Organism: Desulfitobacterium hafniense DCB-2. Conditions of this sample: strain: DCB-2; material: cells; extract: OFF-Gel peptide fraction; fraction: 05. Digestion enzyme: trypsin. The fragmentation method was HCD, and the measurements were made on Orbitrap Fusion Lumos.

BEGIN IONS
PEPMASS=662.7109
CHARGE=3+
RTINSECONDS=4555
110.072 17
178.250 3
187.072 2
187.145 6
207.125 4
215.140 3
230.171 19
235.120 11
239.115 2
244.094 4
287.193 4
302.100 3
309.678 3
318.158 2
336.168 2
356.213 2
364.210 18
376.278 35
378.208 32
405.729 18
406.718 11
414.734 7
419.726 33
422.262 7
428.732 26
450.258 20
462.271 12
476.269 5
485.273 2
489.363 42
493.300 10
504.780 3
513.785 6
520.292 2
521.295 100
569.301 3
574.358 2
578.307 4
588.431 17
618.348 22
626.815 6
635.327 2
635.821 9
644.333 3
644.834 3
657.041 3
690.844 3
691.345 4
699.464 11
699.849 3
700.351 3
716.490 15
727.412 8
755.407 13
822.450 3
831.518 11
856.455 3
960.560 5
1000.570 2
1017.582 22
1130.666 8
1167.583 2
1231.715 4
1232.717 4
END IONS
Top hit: [+229.1629]-GYAPHTLGEDQVLK[+229.1629]
Posterior probability: 99%
Alternatives: none in contention
Mods: a TMT 6/10/11-plex tag on the N-terminus and a TMT 6/10/11-plex tag on K14; Chemical formula: C84[13C]8H146N20[15N]2O26; Monoisotopic mass: 1985.0988 Da; Precursor mass error: +6.1 ppm; Bond coverage: 13 of 13; From protein: Uncharacterized protein (Dhaf_0102, B8FY66); Position in protein: 133-146; Stretches of unproven order: none
Fragment assignments:
  521.295 b3
  489.363 y2
  376.278 y1
  419.726 b6-H2O^2+
  378.208 b5^2+
  428.732 b6^2+
  618.348 b4
  1017.582 y7
  450.258 b2
  230.171 whole tag
  588.431 y3
  110.072 H immonium
  716.490 y4
  755.407 b5
  699.464 y4-NH3
  831.518 y5
  235.120 int(PH)
  493.300 a3
  635.821 b10^2+
  1130.666 y8
  727.412 a5
  422.262 a2
  187.145 int(TL-CO)
  626.815 b10-H2O^2+
  513.785 b8^2+
  960.560 y6
  476.269 b7-H2O^2+
  244.094 int(DQ)
  578.307 b9^2+
  287.193 b1
  207.125 int(PH-CO)
  1232.717 y9 M+1
  691.345 b11-H2O^2+ M+1
  1231.715 y9
  700.351 b11^2+ M+1
  699.849 b11^2+
  657.041 precursor-NH3^3+
  569.301 b9-H2O^2+
  690.844 b11-H2O^2+
  215.140 int(TL)
  856.455 b6
  504.780 b8-H2O^2+
  302.100 int(GED)
  485.273 b7^2+
  187.072 int(GE)
  318.158 int(PHT-H2O)
  336.168 int(PHT)
  239.115 int(HT)